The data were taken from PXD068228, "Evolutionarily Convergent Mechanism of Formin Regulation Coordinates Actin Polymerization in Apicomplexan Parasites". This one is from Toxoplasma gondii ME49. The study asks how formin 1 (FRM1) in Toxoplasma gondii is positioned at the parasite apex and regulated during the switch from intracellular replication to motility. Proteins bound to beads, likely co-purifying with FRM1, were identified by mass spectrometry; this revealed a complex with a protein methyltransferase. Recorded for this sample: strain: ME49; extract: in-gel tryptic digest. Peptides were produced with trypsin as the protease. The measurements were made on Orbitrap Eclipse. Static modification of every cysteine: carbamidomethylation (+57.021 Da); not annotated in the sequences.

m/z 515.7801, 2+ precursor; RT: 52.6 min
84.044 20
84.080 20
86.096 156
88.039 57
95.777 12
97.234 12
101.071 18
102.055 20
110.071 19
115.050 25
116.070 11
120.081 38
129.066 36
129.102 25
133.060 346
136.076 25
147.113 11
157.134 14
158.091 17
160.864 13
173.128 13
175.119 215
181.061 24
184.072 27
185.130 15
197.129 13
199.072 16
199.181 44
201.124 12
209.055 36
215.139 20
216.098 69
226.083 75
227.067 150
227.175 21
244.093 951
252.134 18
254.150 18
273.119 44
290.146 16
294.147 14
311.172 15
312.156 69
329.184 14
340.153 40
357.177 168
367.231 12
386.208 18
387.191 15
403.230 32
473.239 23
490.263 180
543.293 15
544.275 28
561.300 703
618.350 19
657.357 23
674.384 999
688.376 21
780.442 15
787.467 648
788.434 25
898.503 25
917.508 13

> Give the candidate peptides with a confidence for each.
DQIIASLDR
How sure: near certain, 99%

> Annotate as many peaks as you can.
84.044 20 imm(Q-17)
84.080 20 none
86.096 156 imm(L/I)
88.039 57 a1
95.777 12 none
97.234 12 none
101.071 18 imm(Q)
102.055 20 none
110.071 19 none
115.050 25 none
116.070 11 none
120.081 38 none
129.066 36 none
129.102 25 none
133.060 346 none
136.076 25 none
147.113 11 none
157.134 14 int IA-28
158.091 17 y1-17
160.864 13 none
173.128 13 int SL-28
175.119 215 y1
181.061 24 none
184.072 27 none
185.130 15 int IA
197.129 13 none
199.072 16 none
199.181 44 int II-28
201.124 12 int SL
209.055 36 none
215.139 20 none
216.098 69 a2
226.083 75 b2-18
227.067 150 b2-17
227.175 21 int II
244.093 951 b2
252.134 18 none
254.150 18 none
273.119 44 y2-17
290.146 16 y2
294.147 14 none
311.172 15 none
312.156 69 none
329.184 14 a3
340.153 40 b3-17
357.177 168 b3
367.231 12 none
386.208 18 y3-17
387.191 15 none
403.230 32 y3
473.239 23 y4-17
490.263 180 y4
543.293 15 y5-18
544.275 28 y5-17
561.300 703 y5
618.350 19 none
657.357 23 y6-17
674.384 999 y6
688.376 21 none
780.442 15 none
787.467 648 y7
788.434 25 none
898.503 25 y8-17
917.508 13 none

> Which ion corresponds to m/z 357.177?
Ion b3 is the peak at m/z 357.177: the first 3 residues (DQI), charge 1+.

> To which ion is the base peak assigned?
For m/z 674.384, the assignment is y6: the last 6 residues (IASLDR), charge 1+.

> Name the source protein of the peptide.
Rhoptry neck protein RON3 (RON3, S8EX30), residues 1782 to 1790.